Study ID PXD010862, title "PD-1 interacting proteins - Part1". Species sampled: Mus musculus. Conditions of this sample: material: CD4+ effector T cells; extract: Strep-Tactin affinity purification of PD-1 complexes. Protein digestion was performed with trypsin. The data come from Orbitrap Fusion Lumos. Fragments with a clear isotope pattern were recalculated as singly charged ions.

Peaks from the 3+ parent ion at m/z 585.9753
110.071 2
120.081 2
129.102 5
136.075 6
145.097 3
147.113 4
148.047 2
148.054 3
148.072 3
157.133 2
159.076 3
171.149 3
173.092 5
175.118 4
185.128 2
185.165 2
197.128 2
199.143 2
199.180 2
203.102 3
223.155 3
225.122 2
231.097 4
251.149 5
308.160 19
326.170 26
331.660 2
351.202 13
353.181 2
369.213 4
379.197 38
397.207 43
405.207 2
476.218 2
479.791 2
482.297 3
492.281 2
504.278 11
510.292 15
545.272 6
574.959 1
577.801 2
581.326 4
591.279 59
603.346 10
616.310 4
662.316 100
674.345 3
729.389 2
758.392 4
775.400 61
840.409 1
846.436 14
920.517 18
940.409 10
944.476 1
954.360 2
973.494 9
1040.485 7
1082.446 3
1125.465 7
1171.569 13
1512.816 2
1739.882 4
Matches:
* AKIEES(fo)PGAELVVTER, 25%
* (fo)-AKIEESPGAELVVTER, 10%
* something unlisted, 65%
Same sequence; the site is what is uncertain.
Measured neutral mass: 1754.904 Da
Ions assigned for the leading candidate:
- 175.118: y1+
- 405.207: y3+
- 504.278: y4+
- 603.346: y5+
- 840.409: b8+
- 1040.485: b10+